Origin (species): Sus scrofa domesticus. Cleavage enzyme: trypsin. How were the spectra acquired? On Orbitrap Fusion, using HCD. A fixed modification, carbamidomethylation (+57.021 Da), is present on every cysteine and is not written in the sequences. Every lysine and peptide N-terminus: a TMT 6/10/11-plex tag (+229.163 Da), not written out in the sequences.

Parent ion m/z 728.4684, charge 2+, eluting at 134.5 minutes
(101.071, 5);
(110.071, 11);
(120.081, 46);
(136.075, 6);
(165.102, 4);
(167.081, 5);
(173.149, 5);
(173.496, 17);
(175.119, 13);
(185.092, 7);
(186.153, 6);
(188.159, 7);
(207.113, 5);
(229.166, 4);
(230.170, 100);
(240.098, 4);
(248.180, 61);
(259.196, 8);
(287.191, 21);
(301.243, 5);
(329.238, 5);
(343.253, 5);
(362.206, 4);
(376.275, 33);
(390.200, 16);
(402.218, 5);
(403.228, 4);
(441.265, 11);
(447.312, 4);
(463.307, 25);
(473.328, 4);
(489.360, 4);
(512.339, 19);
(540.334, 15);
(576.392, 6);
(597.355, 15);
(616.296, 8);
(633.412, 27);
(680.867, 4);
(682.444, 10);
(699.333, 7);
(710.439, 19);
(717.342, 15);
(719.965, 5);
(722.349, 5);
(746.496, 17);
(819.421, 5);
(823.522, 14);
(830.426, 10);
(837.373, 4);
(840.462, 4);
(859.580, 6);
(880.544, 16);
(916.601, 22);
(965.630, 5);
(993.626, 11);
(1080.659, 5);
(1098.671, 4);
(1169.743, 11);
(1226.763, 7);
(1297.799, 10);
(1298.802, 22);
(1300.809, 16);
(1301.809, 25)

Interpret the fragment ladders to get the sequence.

For precursor m/z 728.4684 and charge 2+: neutral mass 1454.922 Da.

y ladder from the C-terminus, baseline water + proton = 19.018:
y1 376.275: +357.257 = K(+229.16)
y2 463.307: +87.032 = S
y3 576.392: +113.085 = L/I
y4 633.412: +57.020 = G
y5 746.496: +113.084 = L/I
y6 859.580: +113.084 = L/I
y7 916.601: +57.021 = G
y ion 1169.743: +253.142 = possibly P + R
Interval from the last y ion to the full peptide (MH+): 286.19 = G with the terminal +229.16

b series, read from the N-terminus, beginning at a proton (1.007):
b1 287.191: +286.184 = G with the terminal +229.16
b3 441.265: +154.074 = possibly G + P
b4 540.334: +99.069 = V
b5 597.355: +57.021 = G
b6 710.439: +113.084 = L/I
b7 823.522: +113.083 = L/I
b8 880.544: +57.022 = G
b9 993.626: +113.082 = L/I
b10 1080.659: +87.033 = S
MH+ - H2O - last b ion: 357.26 = K(+229.16)

Together the steps give G{154.074}VGLLGLSK, with each open stretch written as its mass. L stands for leucine or isoleucine, which have the same mass.

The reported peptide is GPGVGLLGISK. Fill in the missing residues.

- PG: calculated 154.074, observed 154.074
Total: 1454.923 Da calculated, 1454.922 Da from the precursor.

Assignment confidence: very high, 99%
Peaks accounted for: cleaved tag at 230.170; a1 at 259.196; b1 at 287.191; y1 at 376.275; b3 at 441.265; y2 at 463.307; a4 at 512.339; b4 at 540.334; y3 at 576.392; b5 at 597.355; y4 at 633.412; a6 at 682.444; b6 at 710.439; y5 at 746.496; b7 at 823.522; y6 at 859.580; b8 at 880.544; y7 at 916.601; a9 at 965.630; b9 at 993.626; b10 at 1080.659; y10 at 1169.743